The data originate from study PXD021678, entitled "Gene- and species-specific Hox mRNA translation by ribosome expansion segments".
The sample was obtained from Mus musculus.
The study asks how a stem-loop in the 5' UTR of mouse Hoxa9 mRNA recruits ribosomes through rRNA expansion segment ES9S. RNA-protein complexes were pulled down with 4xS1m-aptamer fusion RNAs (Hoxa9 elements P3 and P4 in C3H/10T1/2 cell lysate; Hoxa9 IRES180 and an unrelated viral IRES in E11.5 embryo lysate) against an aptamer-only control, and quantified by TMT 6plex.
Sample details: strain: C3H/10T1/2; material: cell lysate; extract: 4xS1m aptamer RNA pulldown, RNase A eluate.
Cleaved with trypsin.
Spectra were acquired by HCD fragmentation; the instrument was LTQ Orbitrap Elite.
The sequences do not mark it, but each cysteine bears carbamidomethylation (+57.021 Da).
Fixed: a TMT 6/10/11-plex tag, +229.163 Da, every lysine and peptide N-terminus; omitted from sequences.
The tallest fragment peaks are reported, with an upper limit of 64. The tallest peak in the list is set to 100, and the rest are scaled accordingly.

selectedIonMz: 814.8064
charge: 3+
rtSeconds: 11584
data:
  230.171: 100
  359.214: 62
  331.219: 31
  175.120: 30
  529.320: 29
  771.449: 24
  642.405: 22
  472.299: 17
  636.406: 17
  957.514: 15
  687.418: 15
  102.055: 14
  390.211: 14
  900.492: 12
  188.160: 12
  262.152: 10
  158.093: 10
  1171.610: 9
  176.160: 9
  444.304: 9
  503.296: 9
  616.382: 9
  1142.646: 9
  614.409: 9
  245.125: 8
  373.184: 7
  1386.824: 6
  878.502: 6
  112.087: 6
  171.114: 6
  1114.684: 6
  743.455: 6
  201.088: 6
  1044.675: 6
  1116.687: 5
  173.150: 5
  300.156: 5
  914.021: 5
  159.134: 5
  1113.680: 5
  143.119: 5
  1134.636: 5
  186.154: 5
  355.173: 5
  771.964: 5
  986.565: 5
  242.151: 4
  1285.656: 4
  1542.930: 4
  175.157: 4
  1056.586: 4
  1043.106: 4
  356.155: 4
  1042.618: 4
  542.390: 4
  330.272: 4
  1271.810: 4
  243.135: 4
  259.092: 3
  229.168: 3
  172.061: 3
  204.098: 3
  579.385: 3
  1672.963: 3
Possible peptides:
  ELGLEEGVDNLKALIQSR (confidence 99%)
PTMs: only the fixed ones; Molecular formula: C101[13C]8H186N26[15N]2O34; Precursor error: +3.2 ppm; Bond coverage: 17 of 17; Taxon: Mus musculus; Neutral mass: 2441.397 Da
Fragment assignments:
175.120 → y1
262.152 → y2
390.211 → y3
503.296 → y4
616.382 → y5
687.418 → y6
1044.675 → y7
579.385 → y8++
1271.810 → y9
636.406 → y9++
1386.824 → y10
743.455 → y11++
1542.930 → y12
771.964 → y12++
359.214 → b1
472.299 → b2
529.320 → b3
642.405 → b4
771.449 → b5
900.492 → b6
957.514 → b7
1056.586 → b8
1171.610 → b9
1285.656 → b10
878.502 → b12++
914.021 → b13++
158.093 → y1-NH3
245.125 → y2-NH3
373.184 → y3-NH3
331.219 → a1
444.304 → a2
614.409 → a4
143.119 → internal LG-CO
171.114 → internal LG
242.151 → internal IQ
243.135 → internal LE
259.092 → internal EE
300.156 → internal GLE
542.390 → internal LKA
102.055 → immonium E
112.087 → immonium R-NH3
230.171 → cleaved tag